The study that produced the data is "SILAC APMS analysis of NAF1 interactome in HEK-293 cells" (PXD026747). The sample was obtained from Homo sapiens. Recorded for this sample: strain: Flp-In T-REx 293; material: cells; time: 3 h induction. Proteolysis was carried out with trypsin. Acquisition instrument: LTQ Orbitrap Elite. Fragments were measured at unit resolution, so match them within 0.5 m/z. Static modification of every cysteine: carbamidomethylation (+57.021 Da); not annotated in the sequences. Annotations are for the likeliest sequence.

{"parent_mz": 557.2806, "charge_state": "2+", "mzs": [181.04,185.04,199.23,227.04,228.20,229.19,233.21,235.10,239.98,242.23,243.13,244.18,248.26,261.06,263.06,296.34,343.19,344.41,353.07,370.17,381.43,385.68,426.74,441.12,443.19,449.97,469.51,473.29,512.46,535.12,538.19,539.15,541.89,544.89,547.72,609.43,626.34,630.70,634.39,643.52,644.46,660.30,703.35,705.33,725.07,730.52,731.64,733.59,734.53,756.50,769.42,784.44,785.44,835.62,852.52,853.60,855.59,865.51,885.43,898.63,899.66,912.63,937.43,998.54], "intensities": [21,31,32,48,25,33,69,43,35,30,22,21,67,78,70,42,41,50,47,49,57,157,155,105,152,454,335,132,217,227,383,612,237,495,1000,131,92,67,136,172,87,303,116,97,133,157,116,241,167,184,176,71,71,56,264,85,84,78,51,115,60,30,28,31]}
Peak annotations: no ion series assigned
Rank 1: no confident match
Precursor neutral mass: 1112.547 Da